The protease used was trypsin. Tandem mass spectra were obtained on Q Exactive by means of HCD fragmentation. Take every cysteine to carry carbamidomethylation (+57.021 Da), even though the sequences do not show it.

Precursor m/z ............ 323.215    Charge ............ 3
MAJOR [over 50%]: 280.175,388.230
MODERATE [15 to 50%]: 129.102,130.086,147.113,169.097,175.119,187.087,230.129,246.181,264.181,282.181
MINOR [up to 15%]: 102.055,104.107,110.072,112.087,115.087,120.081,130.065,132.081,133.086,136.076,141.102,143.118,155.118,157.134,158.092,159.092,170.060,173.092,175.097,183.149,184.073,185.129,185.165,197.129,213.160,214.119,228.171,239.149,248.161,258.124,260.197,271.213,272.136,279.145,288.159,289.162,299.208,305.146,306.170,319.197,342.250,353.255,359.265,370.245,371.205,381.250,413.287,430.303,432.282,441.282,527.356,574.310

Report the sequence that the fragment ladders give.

From precursor m/z 323.215 and charge 3+, the neutral mass comes to 966.623 Da.

y series from the C-terminal end, starting value H2O + H+ (19.018):
y1 147.113: +128.095 = K
y2 246.181: +99.068 = V
y3 359.265: +113.084 = L/I
y4 430.303: +71.038 = A
y5 527.356: +97.053 = P
MH+ minus the last y ion: 440.27 = unidentified residues

b ions: N-terminus first, starting mass one proton (1.007):
b2 228.171: +227.164 = perhaps K + V (order unknown)
b3 299.208: +71.037 = A
b4 370.245: +71.037 = A
b5 441.282: +71.037 = A

Partial sequence: {227.164}AAAPALVK. Leu and Ile weigh the same, so both are written L.

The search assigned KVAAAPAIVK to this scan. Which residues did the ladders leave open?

Gap 227.164 -> KV (227.163)
Total: 966.623 Da calculated, 966.623 Da from the precursor.

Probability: 99%
Peaks accounted for:
m/z 129.102: y1-H2O
m/z 130.086: y1-NH3
m/z 141.102: b3-H2O 2+
m/z 147.113: y1
m/z 214.119: int AAA
m/z 228.171: b2
m/z 246.181: y2
m/z 264.181: y5 2+
m/z 271.213: a3
m/z 282.181: b3-NH3
m/z 299.208: b3
m/z 342.250: a4
m/z 359.265: y3
m/z 370.245: b4
m/z 381.250: int PAIV
m/z 413.287: a5
m/z 430.303: y4
m/z 441.282: b5
m/z 527.356: y5